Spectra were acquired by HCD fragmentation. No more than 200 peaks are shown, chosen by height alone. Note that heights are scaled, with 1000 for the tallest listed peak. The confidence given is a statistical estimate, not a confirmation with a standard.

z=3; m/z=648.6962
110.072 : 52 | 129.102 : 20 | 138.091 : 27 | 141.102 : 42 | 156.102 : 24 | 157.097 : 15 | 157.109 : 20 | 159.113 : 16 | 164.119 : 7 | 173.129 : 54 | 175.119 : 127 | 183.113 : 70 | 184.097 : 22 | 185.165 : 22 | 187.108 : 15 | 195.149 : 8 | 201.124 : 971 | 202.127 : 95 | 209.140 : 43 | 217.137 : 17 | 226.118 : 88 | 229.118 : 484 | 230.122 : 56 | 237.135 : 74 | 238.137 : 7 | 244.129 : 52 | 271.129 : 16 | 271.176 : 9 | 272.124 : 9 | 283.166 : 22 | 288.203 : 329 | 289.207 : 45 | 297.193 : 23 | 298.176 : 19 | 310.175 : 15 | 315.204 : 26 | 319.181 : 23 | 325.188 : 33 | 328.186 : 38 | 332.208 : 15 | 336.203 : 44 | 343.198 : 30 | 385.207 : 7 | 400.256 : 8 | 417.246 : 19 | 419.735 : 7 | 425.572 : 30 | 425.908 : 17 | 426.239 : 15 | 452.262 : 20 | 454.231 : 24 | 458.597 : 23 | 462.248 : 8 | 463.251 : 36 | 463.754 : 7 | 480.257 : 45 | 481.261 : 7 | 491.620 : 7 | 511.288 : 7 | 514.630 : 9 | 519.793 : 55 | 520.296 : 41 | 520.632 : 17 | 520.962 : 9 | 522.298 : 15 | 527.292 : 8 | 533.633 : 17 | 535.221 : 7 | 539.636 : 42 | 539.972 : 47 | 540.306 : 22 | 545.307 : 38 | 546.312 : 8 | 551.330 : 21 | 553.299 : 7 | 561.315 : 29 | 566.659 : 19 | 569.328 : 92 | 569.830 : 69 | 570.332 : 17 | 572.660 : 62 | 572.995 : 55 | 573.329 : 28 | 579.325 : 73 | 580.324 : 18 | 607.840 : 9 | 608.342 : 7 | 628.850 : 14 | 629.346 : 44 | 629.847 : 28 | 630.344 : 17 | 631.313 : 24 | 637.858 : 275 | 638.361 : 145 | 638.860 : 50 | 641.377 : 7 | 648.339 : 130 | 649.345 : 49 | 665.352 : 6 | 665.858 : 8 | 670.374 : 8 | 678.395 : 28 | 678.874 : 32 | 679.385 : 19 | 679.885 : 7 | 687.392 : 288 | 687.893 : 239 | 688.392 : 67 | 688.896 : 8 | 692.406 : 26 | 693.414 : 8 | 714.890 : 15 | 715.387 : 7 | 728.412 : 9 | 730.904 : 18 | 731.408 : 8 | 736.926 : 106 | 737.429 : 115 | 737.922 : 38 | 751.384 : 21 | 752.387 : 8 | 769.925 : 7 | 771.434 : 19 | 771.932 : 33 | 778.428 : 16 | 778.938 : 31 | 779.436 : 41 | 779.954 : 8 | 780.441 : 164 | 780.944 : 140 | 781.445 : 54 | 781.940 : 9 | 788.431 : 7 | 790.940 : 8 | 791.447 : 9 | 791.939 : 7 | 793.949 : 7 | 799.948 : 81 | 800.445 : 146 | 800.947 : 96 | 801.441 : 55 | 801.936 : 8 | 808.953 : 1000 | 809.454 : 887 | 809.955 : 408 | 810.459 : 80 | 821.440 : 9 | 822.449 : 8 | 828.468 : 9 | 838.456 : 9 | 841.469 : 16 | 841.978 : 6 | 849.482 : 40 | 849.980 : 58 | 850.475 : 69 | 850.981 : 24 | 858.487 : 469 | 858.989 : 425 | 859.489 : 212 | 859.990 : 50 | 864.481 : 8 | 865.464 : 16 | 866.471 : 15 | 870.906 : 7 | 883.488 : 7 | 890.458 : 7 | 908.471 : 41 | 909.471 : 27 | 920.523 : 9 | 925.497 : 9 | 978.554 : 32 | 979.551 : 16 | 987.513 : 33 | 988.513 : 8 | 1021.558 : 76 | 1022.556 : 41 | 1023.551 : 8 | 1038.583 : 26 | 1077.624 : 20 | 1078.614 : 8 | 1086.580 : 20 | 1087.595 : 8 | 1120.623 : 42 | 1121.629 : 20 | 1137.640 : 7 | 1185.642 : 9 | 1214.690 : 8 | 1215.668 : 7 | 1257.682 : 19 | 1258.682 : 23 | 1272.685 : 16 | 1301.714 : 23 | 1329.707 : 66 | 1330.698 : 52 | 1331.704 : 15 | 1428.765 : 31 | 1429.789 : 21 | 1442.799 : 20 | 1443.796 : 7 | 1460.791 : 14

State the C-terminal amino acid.
Arginine, written R.

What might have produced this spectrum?
* DLVGSVVHVLSHRQELR [near certain]

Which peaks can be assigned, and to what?
110.072 is Imm-H; 129.102 is int(VG-28); 157.097 is int(VG); 157.109 is y1-18; 159.113 is int(SV-28); 175.119 is y1; 187.108 is int(SV); 201.124 is a2; 202.127 is a2 isotope; 209.140 is int(VH-28); 226.118 is int(VGS-18); 229.118 is b2; 230.122 is b2 isotope; 237.135 is int(VH); 238.137 is int(VH) isotope; 244.129 is int(VGS); 271.176 is y2-17; 288.203 is y2; 289.207 is y2 isotope; 310.175 is b3-18; 328.186 is b3; 336.203 is int(VVH); 343.198 is int(VGSV); 385.207 is b4; 417.246 is y3; 419.735 is y6^2+; 454.231 is b5-18; 463.251 is y7^2+; 463.754 is y7^2+ isotope; 519.793 is y8^2+; 520.296 is y8^2+ isotope; 527.292 is y4-18; 539.636 is y14^3+; 539.972 is y14^3+ isotope; 540.306 is y14^3+ 2nd isotope; 545.307 is y4; 546.312 is y4 isotope; 553.299 is b6-18; 569.328 is y9^2+; 569.830 is y9^2+ isotope; 570.332 is y9^2+ 2nd isotope; 572.660 is y15^3+; 572.995 is y15^3+ isotope; 573.329 is y15^3+ 2nd isotope; 628.850 is y10-18^2+; 629.346 is y10-17^2+; 629.847 is y10-17^2+ isotope; 630.344 is y10-17^2+ 2nd isotope; 637.858 is y10^2+; 638.361 is y10^2+ isotope; 638.860 is y10^2+ 2nd isotope; 670.374 is b7; 678.874 is y11-17^2+; 687.392 is y11^2+; 687.893 is y11^2+ isotope; 688.392 is y11^2+ 2nd isotope; 688.896 is y11^2+ 3rd isotope; 728.412 is y12-17^2+; 736.926 is y12^2+; 737.429 is y12^2+ isotope; 771.434 is y13-18^2+; 771.932 is y13-17^2+; 780.441 is y13^2+; 780.944 is y13^2+ isotope; 781.445 is y13^2+ 2nd isotope; 781.940 is y13^2+ 3rd isotope; 799.948 is y14-18^2+; 800.445 is y14-17^2+; 800.947 is y14-17^2+ isotope; 801.441 is y14-17^2+ 2nd isotope; 801.936 is y14-17^2+ 3rd isotope; 808.953 is y14^2+; 809.454 is y14^2+ isotope; 809.955 is y14^2+ 2nd isotope; 810.459 is y14^2+ 3rd isotope; 821.440 is y6-17; 822.449 is y6-17 isotope; 849.482 is y15-18^2+; 849.980 is y15-17^2+; 850.475 is y15-17^2+ isotope; 850.981 is y15-17^2+ 2nd isotope; 858.487 is y15^2+; 858.989 is y15^2+ isotope; 859.489 is y15^2+ 2nd isotope; 859.990 is y15^2+ 3rd isotope; 908.471 is y7-17; 909.471 is y7-17 isotope; 925.497 is y7; 1021.558 is y8-17; 1022.556 is y8-17 isotope; 1023.551 is y8-17 2nd isotope; 1038.583 is y8; 1120.623 is y9-17; 1121.629 is y9-17 isotope; 1137.640 is y9; 1257.682 is y10-17; 1258.682 is y10-17 isotope